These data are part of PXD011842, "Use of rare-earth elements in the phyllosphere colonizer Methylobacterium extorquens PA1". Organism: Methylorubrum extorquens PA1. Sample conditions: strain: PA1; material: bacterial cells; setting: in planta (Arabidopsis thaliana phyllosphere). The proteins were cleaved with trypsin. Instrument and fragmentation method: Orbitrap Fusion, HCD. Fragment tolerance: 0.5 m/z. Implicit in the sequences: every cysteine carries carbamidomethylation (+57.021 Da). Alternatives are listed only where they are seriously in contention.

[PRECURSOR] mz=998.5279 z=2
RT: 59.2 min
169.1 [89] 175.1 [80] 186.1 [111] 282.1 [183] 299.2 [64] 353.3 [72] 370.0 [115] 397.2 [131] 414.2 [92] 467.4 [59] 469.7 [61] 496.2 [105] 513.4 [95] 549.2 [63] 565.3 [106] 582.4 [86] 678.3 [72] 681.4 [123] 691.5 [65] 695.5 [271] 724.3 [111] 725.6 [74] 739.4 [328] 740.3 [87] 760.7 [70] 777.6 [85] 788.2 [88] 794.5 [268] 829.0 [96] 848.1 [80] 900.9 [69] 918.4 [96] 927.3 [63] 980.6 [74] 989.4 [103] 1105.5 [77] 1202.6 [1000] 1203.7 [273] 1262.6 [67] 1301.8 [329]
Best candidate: NAIDPAIVPGGSSSGSAVAVAR [0.90]
PTMs: none
Formula: C84H142N26O30
Calculated mass: 1995.0385 Da
Mass error: +1.4 ppm
Matched intensity: 63%
Bond coverage: 9 of 21
Precursor neutral mass: 1995.041 Da
Assignments:
1202.6 → y14
1301.8 → y15
1203.7 → y14 isotope
695.5 → b7
794.5 → b8
282.1 → b3-NH3
397.2 → b4-NH3
186.1 → b2
565.3 → b6-NH3
496.2 → y11++
989.4 → precursor-H2O++
414.2 → b4
169.1 → b2-NH3
582.4 → b6
175.1 → y1
1105.5 → y13
678.3 → b7-NH3
299.2 → b3